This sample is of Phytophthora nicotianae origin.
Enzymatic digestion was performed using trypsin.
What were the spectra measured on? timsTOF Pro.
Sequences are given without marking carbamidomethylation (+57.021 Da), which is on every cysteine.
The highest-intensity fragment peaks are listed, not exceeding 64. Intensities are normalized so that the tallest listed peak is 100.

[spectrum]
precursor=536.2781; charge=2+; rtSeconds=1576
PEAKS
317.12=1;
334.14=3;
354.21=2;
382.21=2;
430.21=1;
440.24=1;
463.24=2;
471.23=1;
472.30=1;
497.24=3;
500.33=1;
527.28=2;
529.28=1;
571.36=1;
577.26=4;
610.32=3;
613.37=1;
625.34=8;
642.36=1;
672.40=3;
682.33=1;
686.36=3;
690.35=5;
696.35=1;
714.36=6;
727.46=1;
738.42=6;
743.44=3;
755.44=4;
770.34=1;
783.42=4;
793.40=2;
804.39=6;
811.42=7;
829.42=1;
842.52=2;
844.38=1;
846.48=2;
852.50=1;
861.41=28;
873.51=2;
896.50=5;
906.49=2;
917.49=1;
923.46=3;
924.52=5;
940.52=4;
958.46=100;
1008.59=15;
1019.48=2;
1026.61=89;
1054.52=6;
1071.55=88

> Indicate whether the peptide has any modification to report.
No reportable modification.

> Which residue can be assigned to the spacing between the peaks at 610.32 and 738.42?
Difference 128.10, in line with lysine (K) (residue mass 128.09).

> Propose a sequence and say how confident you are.
LPGNLDKWE
Confidence: 0.99
Runners-up: n/a

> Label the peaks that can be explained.
334.14	y2
577.26	y4
690.35	y5
804.39	y6
861.41	y7
958.46	y8
382.21	b4
610.32	b6
738.42	b7
844.38	y7-NH3
906.49	b8-H2O
354.21	a4
527.28	prec-H2O 2+
1071.55	prec
430.21	int(DKW)
497.24	int(PGNLD)
625.34	int(PGNLDK)